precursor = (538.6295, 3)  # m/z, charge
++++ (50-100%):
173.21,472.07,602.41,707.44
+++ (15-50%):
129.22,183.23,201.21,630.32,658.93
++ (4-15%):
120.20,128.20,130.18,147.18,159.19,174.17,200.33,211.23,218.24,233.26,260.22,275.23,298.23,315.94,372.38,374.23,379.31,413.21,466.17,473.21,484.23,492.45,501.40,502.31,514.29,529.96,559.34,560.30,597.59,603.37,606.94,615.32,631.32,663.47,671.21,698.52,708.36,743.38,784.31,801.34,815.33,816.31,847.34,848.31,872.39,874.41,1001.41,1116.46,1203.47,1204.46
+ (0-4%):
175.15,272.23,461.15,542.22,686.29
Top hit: TVPLSDEEIKNLGAK
Est. probability: 0.99
Modifications: none
Theoretical neutral mass: 1612.8672 Da
Precursor error: -0.3 ppm
Matched intensity: 71%
Fragment ions:
* 147.18 = y1+
* 218.24 = y2+
* 275.23 = y3+
* 502.31 = y5+
* 630.32 = y6+
* 743.38 = y7+
* 372.38 = y7++
* 872.39 = y8+
* 1001.41 = y9+
* 501.40 = y9++
* 1116.46 = y10+
* 1203.47 = y11+
* 602.41 = y11++
* 658.93 = y12++
* 707.44 = y13++
* 472.07 = y13+++
* 201.21 = b2+
* 298.23 = b3+
* 183.23 = b2-H2O+
* 173.21 = a2+
* 129.22 = y1-H2O+ or y3-H2O++
* 698.52 = y13-H2O++ or b13++
* 631.32 = y6+ iso1
* 1204.46 = y11+ iso1

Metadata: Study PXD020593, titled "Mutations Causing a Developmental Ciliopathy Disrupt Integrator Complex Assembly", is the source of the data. Species listed for the study: Drosophila melanogaster and Homo sapiens. Digestion protease: trypsin. Mass spectrometer: Orbitrap Fusion. MS2 resolution: low (0.5 m/z tolerance).